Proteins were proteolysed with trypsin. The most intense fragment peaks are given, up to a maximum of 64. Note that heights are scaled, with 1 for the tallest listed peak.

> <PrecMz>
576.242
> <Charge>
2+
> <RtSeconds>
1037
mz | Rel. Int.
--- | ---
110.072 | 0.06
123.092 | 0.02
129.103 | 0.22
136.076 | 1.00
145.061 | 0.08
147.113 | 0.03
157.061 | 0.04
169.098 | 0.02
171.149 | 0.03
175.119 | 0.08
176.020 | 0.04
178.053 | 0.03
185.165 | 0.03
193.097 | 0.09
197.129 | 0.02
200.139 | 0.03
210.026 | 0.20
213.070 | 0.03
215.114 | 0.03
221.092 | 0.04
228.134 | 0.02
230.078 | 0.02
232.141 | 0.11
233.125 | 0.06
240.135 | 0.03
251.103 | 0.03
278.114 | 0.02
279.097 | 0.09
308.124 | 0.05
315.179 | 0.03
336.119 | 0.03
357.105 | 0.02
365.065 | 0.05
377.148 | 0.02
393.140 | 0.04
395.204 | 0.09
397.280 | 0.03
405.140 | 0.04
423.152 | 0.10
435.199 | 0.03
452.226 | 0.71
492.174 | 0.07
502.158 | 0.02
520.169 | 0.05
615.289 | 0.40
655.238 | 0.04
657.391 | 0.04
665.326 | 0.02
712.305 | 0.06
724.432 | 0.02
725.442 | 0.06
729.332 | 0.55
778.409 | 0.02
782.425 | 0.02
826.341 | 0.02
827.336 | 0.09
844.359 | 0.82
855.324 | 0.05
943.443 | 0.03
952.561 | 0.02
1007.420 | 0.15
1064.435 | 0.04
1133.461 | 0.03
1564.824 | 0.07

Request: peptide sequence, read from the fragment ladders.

The precursor, m/z 576.242 with charge state 2+, has neutral mass 1150.469 Da.

y series, reading in from the C-terminus, initial value water plus a proton (19.018):
y1 175.119: +156.101 = R
y2 232.141: +57.022 = G
y3 395.204: +163.063 = Y
y4 452.226: +57.022 = G
y5 615.289: +163.063 = Y
y6 729.332: +114.043 = N
y7 844.359: +115.027 = D
y8 1007.420: +163.061 = Y
y9 1064.435: +57.015 = G
The whole peptide (MH+) lies 87.04 above the last y ion, matching S

We read the b series from the N-terminus, starting from a proton (1.007):
b2 145.061: +144.054 = a gap that fits G + S (order open)
b3 308.124: +163.063 = Y
b4 423.152: +115.028 = D

Record: peptide SGYDNYGYGR, matched; mass 1150.468 Da, calculated.

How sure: 0.99
Peak identities:
| m/z | ion |
|---|---|
| 136.076 | imm. Y |
| 844.359 | y7 |
| 452.226 | y4 |
| 729.332 | y6 |
| 615.289 | y5 |
| 1007.420 | y8 |
| 232.141 | y2 |
| 423.152 | b4 |
| 395.204 | y3 |
| 827.336 | y7-NH3 |
| 193.097 | int GY-CO |
| 279.097 | int YD |
| 175.119 | y1 |
| 145.061 | b2 |
| 712.305 | y6-NH3 |
| 308.124 | b3 |
| 520.169 | b5-NH3 |
| 221.092 | int GY |
| 1064.435 | y9 |
| 393.140 | int YDN |
| 405.140 | b4-H2O |
| 435.199 | y4-NH3 |
| 336.119 | int GYD |
| 215.114 | y2-NH3 |
| 251.103 | int YD-CO |
| 826.341 | y7-H2O |
| 278.114 | int NY |
| 230.078 | int DN |